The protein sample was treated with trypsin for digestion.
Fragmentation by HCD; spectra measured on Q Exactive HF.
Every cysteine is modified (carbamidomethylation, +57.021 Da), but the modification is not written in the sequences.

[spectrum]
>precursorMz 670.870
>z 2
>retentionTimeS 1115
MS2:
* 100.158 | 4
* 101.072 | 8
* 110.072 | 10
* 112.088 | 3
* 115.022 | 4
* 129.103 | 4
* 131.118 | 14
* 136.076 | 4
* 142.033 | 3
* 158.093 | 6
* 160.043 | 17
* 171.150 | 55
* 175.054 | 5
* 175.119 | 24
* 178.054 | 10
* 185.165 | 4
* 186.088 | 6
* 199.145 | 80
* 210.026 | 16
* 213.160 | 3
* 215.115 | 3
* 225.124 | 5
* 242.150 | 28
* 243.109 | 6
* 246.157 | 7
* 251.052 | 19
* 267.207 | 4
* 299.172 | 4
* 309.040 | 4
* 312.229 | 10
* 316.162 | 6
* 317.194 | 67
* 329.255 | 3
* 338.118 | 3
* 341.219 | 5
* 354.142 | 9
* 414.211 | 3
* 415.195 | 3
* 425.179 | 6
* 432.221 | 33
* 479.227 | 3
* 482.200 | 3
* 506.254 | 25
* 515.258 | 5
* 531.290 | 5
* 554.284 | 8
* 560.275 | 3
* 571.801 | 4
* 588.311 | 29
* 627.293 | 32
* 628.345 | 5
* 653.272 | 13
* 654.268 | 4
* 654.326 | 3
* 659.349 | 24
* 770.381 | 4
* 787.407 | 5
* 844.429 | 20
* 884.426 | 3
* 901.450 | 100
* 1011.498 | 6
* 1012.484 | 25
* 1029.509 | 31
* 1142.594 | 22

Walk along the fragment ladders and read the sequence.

From precursor m/z 670.870 and charge 2+, the neutral mass comes to 1339.725 Da.

Here is the y series, read from the C-terminus and starting from water plus a proton (19.018):
y1 175.119: +156.101 = R
y2 246.157: +71.038 = A
y3 317.194: +71.037 = A
y4 432.221: +115.027 = tentatively D
y5 531.290: +99.069 = V
y6 588.311: +57.021 = G
y7 659.349: +71.038 = A
y8 787.407: +128.058 = Q
y9 844.429: +57.022 = G
y10 901.450: +57.021 = G
y11 1029.509: +128.059 = Q
y12 1142.594: +113.085 = L/I
Last y ion to whole peptide (MH+): 198.14 = tentatively V + V

Beginning at a proton (1.007), read the b ions from the N-terminus:
b2 199.145: +198.138 = tentatively V + V
b3 312.229: +113.084 = L/I

Partial sequence: <198.138>LQGGQAGV<115.027>AAR. I and L are not distinguished.

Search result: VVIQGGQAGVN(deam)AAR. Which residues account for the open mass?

Gap 198.138 -> VV (198.137)
Gap 115.027 -> N(deam) (115.027)
Its calculated mass is 1339.721 Da, and the precursor gives 1339.725.

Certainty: secure, 99%
Annotation:
  175.119 y1
  246.157 y2
  317.194 y3
  432.221 y4
  531.290 y5
  588.311 y6
  659.349 y7
  787.407 y8
  844.429 y9
  901.450 y10
  1029.509 y11
  515.258 y11^2
  1142.594 y12
  571.801 y12^2
  199.145 b2
  312.229 b3
  158.093 y1-NH3
  414.211 y4-H2O
  415.195 y4-NH3
  770.381 y8-NH3
  884.426 y10-NH3
  1012.484 y11-NH3
  171.150 a2
  185.165 internal-VI-CO
  186.088 internal-QG
  213.160 internal-VI
  242.150 internal-IQ
  243.109 internal-QGG
  299.172 internal-IQG
  341.219 internal-VIQ
  101.072 Imm-Q
  112.088 Imm-R-NH3